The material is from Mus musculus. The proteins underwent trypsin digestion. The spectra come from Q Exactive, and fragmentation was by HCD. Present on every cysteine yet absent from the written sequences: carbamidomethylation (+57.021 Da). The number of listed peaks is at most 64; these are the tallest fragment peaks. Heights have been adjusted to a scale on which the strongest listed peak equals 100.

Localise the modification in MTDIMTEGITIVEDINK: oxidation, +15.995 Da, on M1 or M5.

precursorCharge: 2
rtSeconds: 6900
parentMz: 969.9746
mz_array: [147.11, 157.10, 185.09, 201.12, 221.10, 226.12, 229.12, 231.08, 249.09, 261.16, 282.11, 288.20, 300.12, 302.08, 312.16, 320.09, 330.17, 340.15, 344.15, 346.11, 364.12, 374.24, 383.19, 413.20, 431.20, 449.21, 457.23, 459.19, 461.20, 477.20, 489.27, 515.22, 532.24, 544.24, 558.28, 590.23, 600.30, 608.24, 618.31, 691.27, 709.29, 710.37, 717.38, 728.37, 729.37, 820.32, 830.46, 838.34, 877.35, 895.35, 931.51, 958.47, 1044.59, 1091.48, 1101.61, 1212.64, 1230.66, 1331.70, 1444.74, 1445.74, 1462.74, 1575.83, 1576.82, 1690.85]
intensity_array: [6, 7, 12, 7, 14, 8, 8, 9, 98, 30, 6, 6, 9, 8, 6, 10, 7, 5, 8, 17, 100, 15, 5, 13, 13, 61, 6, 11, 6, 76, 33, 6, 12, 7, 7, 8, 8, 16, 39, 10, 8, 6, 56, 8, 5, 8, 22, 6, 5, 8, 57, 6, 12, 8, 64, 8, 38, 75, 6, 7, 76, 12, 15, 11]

Ion(s) b2 at 249.09, b3 at 364.12 and b4 at 477.20: match for M1, no match for M5. The modification sits at M1, so the peptide is M[Oxidation]TDIMTEGITIVEDINK.

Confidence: 99%
What each peak is: 147.11 -> y1; 261.16 -> y2; 374.24 -> y3; 489.27 -> y4; 618.31 -> y5; 717.38 -> y6; 830.46 -> y7; 931.51 -> y8; 1044.59 -> y9; 1101.61 -> y10; 1230.66 -> y11; 1331.70 -> y12; 1462.74 -> y13; 1575.83 -> y14; 1690.85 -> y15; 249.09 -> b2; 364.12 -> b3; 477.20 -> b4; 608.24 -> b5; 709.29 -> b6; 838.34 -> b7; 895.35 -> b8; 600.30 -> y5-H2O; 1212.64 -> y11-H2O; 1444.74 -> y13-H2O; 185.09 -> b2-CH4SO; 231.08 -> b2-H2O; 300.12 -> b3-CH4SO; 346.11 -> b3-H2O; 413.20 -> b4-CH4SO; 459.19 -> b4-H2O; 544.24 -> b5-CH4SO; 590.23 -> b5-H2O; 691.27 -> b6-H2O; 820.32 -> b7-H2O; 877.35 -> b8-H2O; 1091.48 -> b10-H2O; 221.10 -> a2; 449.21 -> a4; 201.12 -> internal DI-CO; 229.12 -> internal DI; 312.16 -> internal TDI-H2O; 330.17 -> internal TDI; 344.15 -> internal VED; 457.23 -> internal IVED; 461.20 -> internal TDIM; 1445.74 -> y13-H2O isotope; 1576.82 -> y14 isotope